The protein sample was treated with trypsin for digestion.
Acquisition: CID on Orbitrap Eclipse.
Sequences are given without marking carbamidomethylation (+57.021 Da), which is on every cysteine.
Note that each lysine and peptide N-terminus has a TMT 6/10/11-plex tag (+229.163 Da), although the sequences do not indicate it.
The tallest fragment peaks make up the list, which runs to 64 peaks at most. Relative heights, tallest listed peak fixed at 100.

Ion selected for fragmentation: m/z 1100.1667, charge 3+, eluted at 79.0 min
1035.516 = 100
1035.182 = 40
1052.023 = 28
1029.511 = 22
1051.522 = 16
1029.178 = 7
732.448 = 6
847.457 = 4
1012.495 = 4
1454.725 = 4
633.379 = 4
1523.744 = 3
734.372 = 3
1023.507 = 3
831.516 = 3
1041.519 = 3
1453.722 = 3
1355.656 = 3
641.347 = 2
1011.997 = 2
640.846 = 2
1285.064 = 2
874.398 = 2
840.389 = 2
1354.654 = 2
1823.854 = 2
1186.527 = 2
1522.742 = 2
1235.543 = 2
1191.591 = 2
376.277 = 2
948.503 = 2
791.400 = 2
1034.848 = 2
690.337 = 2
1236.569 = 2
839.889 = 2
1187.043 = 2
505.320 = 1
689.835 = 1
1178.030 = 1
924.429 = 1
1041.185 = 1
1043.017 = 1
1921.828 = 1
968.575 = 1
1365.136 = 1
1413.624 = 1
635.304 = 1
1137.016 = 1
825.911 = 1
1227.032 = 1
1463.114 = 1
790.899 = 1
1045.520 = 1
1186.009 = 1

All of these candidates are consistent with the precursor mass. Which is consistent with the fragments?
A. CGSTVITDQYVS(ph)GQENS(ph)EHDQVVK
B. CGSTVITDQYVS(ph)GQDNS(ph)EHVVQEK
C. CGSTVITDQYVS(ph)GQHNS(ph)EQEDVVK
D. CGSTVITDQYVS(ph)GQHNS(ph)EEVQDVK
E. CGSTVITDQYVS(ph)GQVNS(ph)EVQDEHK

Option B, CGSTVITDQYVS(ph)GQDNS(ph)EHVVQEK. b and y ions with a match: 9 for A, 15 for B, 9 for C, 9 for D and 9 for E.

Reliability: 0.99
Fragment assignments: y1 = 376.277 | y2 = 505.320 | y3 = 633.379 | b4 = 635.304 | y9-H3PO4^2+ = 640.846 | y9-H3PO4^2+ isotope = 641.347 | y9^2+ = 689.835 | y9^2+ isotope = 690.337 | y4 = 732.448 | b5 = 734.372 | y12-H3PO4^2+ = 790.899 | y12-H3PO4^2+ isotope = 791.400 | y5 = 831.516 | y12^2+ = 839.889 | y12^2+ isotope = 840.389 | b6 = 847.457 | y13-H3PO4^2+ = 874.398 | b7 = 948.503 | y6 = 968.575 | b8-H2O = 1045.520 | b9 = 1191.591 | b10 = 1354.654 | b10 isotope = 1355.656 | b11 = 1453.722 | b11 isotope = 1454.725 | b12-H3PO4 = 1522.742 | b12-H3PO4 isotope = 1523.744